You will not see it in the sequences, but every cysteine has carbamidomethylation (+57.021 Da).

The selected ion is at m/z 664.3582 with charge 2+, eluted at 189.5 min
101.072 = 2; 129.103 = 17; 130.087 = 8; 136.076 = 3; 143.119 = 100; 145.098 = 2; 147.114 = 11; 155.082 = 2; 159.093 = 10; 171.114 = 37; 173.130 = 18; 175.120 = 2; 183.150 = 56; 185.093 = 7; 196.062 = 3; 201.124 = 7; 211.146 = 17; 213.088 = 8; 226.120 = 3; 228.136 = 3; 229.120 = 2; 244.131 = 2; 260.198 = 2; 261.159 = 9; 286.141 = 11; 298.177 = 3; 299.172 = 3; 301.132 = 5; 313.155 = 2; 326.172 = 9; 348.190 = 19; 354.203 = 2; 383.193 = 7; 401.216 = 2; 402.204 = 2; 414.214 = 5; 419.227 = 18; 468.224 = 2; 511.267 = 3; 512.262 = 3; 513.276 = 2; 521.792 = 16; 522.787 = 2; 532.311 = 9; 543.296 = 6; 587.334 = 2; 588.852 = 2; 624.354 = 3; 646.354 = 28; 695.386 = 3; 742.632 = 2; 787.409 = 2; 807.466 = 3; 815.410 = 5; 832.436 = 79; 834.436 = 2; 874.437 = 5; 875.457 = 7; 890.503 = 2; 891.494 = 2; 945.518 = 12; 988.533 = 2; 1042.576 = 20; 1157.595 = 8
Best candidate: GIDPIWNLASNK (prob. 99%)
Modified residues: none
Elemental formula: C60H94N16O18
Calculated monoisotopic mass: 1326.6932 Da
Precursor error: +6.5 ppm
Explained intensity: 86%
From protein: V-type proton ATPase 116 kDa subunit a 4 (ATP6V0A4, Q9HBG4)
Precursor neutral mass: 1326.702 Da
Peak identities: a2 at 143.12, y7 at 832.44, internal-PI-CO at 183.15, b2 at 171.11, y6 at 646.35, y9 at 1042.58, y3 at 348.19, y4 at 419.23, y1-H2O at 129.10, internal-PI at 211.15, y9^2 at 521.79, y8 at 945.52, b3 at 286.14, y1 at 147.11, W immonium at 159.09, internal-IDP at 326.17, y2 at 261.16, y5 at 532.31, y10 at 1157.60, y1-NH3 at 130.09, internal-DP at 213.09, internal-DP-CO at 185.09, internal-ID-CO at 201.12, b4 at 383.19, internal-WN at 301.13, internal-IWN at 414.21, y7-NH3 at 815.41, internal-PIWNL at 624.35, internal-NLA at 299.17, internal-PIWN at 511.27, internal-NL at 228.14, y4-H2O at 401.22, y2-NH3 at 244.13, internal-ID at 229.12, y9-NH3^2 at 513.28, y4-NH3 at 402.20

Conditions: The specimen is from Homo sapiens. Recorded for this sample: material: cell line. MS/MS fragmentation: HCD.